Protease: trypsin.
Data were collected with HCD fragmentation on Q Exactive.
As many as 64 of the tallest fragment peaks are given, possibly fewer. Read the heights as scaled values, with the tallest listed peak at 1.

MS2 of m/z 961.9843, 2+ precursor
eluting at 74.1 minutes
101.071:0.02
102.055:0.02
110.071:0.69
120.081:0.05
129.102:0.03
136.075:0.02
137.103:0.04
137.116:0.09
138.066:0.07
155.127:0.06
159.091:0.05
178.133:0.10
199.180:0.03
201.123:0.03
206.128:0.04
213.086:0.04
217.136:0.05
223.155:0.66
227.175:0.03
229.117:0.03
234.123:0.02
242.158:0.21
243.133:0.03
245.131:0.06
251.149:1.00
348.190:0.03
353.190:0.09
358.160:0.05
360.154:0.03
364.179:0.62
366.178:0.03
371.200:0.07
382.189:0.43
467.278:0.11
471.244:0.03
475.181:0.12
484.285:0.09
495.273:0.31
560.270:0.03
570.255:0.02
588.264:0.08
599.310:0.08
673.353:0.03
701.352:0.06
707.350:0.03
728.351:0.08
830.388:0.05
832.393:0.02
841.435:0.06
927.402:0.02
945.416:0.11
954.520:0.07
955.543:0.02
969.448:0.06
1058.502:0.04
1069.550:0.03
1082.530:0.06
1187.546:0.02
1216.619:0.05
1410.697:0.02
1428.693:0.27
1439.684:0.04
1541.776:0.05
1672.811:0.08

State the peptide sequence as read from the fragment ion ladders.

At charge 2+, a precursor m/z of 961.9843 gives a neutral mass of 1921.954 Da.

Here is the y series, read from the C-terminus and starting from water plus a proton (19.018):
y1 155.127: +136.109 = K(+8.01)
y2 242.158: +87.031 = S
y3 371.200: +129.042 = E
y4 484.285: +113.085 = L/I
y5 599.310: +115.025 = D
y6 728.351: +129.041 = E
y7 841.435: +113.084 = L/I
y8 954.520: +113.085 = L/I
y9 1069.550: +115.030 = D
y10 1216.619: +147.069 = F
y12 1428.693: +212.074 = a gap consistent with D + P
y13 1541.776: +113.083 = L/I
y14 1672.811: +131.035 = M
Intact peptide (MH+) less the final y ion: 250.15 = a gap consistent with H + L/I

b-ion series, N-terminus onward, starting at 1.007 (a proton):
b2 251.149: +250.142 = a gap consistent with H + L/I
b3 382.189: +131.040 = M
b4 495.273: +113.084 = L/I
b6 707.350: +212.077 = a gap consistent with D + P
b8 969.448: +262.098 = a gap consistent with D + F, or M + M
b9 1082.530: +113.082 = L/I
b 1439.684: +357.154 = an unresolved gap

From these steps alone: [250.142]ML[212.077]FDLLEDLESK[+8.0142]. L = Leu or Ile.

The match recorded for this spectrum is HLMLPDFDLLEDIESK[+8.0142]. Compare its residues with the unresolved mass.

- HL: calculated 250.143, observed 250.142
- PD: calculated 212.080, observed 212.077
Peptide mass: 1921.959 Da (calculated).

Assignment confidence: confident
Matched peaks: 155.127 = y1, 242.158 = y2, 371.200 = y3, 484.285 = y4, 599.310 = y5, 728.351 = y6, 841.435 = y7, 954.520 = y8, 1069.550 = y9, 1216.619 = y10, 1428.693 = y12, 1541.776 = y13, 1672.811 = y14, 251.149 = b2, 382.189 = b3, 495.273 = b4, 707.350 = b6, 969.448 = b8, 1082.530 = b9, 1439.684 = b12, 137.116 = y1-H2O, 353.190 = y3-H2O, 364.179 = b3-H2O, 223.155 = a2, 467.278 = a4, 199.180 = internal-LL-CO, 201.123 = internal-DL-CO, 213.086 = internal-PD, 217.136 = internal-LM-CO, 227.175 = internal-LL, 229.117 = internal-DL, 243.133 = internal-LE, 245.131 = internal-LM, 358.160 = internal-LED, 360.154 = internal-PDF, 471.244 = internal-DLLE, 475.181 = internal-PDFD, 588.264 = internal-PDFDL, 701.352 = internal-PDFDLL, 102.055 = imm(E), 110.071 = imm(H), 120.081 = imm(F)